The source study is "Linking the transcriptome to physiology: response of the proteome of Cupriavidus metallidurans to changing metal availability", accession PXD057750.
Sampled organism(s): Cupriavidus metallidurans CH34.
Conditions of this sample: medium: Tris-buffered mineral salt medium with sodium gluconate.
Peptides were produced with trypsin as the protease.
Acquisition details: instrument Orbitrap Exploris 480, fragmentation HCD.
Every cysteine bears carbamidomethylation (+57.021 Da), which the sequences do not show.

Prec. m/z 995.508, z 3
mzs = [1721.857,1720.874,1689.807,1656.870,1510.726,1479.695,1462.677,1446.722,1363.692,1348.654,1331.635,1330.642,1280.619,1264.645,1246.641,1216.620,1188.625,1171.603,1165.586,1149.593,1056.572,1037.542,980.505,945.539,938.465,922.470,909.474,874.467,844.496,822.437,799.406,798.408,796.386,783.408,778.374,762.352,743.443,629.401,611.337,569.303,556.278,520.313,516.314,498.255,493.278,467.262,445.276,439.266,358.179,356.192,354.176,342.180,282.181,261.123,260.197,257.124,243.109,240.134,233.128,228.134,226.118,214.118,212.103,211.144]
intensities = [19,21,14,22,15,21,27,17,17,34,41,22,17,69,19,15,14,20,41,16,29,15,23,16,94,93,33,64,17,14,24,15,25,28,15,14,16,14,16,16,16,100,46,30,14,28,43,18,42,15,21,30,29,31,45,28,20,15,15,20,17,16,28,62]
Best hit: GAGPALN(+0.98)DVLAGQVPIM(+15.99)VDNLPSSMPYIK
Confidence: 0.98
Alternative assignments: none in contention
Formula: C132H214N32O42S2; Calculated monoisotopic mass: 2983.5035 Da; Bonds covered: 14 of 28; Protein match: Extra-cytoplasmic Solute Receptor protein (bug, Q1LR19); Observed mass: 2983.502 Da
Labelled peaks: y2 (260.197); y4 (520.313); y8 (922.470); y10 (1149.593); y12 (1363.692); y13 (1510.726); b5 (354.176); b6 (467.262); b9 (796.386); b10 (909.474); b11 (980.505); b13 (1165.586); b14 (1264.645); b18 (1720.874); y13-CH4SO (1446.722); y15-CH4SO (1656.870); b9-H2O (778.374); b14-H2O (1246.641); a6 (439.266); int AGP (226.118); int AGQ (257.124); int PAL (282.181); int AGQV (356.192); int PIM(+15.99) (358.179)